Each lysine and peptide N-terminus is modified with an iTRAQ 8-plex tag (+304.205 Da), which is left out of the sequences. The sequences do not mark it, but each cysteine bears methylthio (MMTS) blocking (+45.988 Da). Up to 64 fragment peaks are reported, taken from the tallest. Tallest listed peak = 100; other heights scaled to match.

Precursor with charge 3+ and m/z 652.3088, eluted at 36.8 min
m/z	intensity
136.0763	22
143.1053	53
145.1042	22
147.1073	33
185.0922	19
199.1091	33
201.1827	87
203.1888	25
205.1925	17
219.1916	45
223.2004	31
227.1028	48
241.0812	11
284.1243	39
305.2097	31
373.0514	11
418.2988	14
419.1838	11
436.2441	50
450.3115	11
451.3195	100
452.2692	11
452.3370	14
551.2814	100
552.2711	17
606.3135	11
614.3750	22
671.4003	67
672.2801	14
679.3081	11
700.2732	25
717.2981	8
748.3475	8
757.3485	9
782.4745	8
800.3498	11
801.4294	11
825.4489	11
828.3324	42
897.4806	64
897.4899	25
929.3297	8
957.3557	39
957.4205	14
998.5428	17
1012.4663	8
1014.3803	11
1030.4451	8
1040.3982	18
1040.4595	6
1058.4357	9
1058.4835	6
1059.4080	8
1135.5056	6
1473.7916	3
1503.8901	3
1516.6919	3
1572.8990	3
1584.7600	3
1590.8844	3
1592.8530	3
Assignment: MDCQETPEGYK, confident, 99%
PTMs: only the fixed ones
Molecular formula: C68[13C]14H131N19[15N]2O27S3
Mass error: -2.6 ppm
Backbone bonds with an ion: 8 of 10
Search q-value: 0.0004
Source protein: Filamin-B (FLNB, O75369)
Residues: 2429-2439
Organism: Homo sapiens
Order not fixed by the main ion series: M1-D2, P7-E8
Annotated peaks:
136.0763	22	Y immonium
143.1053	53	?
145.1042	22	?
147.1073	33	?
185.0922	19	?
199.1091	33	?
201.1827	87	?
203.1888	25	?
205.1925	17	?
219.1916	45	?
223.2004	31	?
227.1028	48	?
241.0812	11	?
284.1243	39	int(PEG)
305.2097	31	cleaved tag
373.0514	11	?
418.2988	14	?
419.1838	11	?
436.2441	50	?
450.3115	11	?
451.3195	100	y_1
452.2692	11	?
452.3370	14	?
551.2814	100	b_2
552.2711	17	?
606.3135	11	?
614.3750	22	y_2
671.4003	67	y_3
672.2801	14	a_3
679.3081	11	?
700.2732	25	b_3
717.2981	8	?
748.3475	8	?
757.3485	9	?
782.4745	8	?
800.3498	11	?
801.4294	11	?
825.4489	11	?
828.3324	42	b_4
897.4806	64	?
897.4899	25	y_5
929.3297	8	?
957.3557	39	?
957.4205	14	?
998.5428	17	y_6
1012.4663	8	?
1014.3803	11	?
1030.4451	8	?
1040.3982	18	b_6-H2O
1040.4595	6	?
1058.4357	9	b_6
1058.4835	6	?
1059.4080	8	?
1135.5056	6	?
1473.7916	3	?
1503.8901	3	?
1516.6919	3	?
1572.8990	3	?
1584.7600	3	?
1590.8844	3	?
1592.8530	3	?

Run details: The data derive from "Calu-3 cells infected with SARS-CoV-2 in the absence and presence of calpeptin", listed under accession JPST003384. Organism of origin: Homo sapiens. The study examines how the proteome of the human lung adenocarcinoma cell line Calu-3 changes on SARS-CoV-2 infection. Infection was done with and without calpeptin, a cysteine protease inhibitor that acts on the viral protease Mpro and on host cathepsin L and calpain. Each sample was fractionated, apparently by cation exchange, and the fractions were analysed by LC-MS/MS. Conditions of this sample: strain: Calu-3; material: cells. The protease here was trypsin. Recorded on TripleTOF 5600.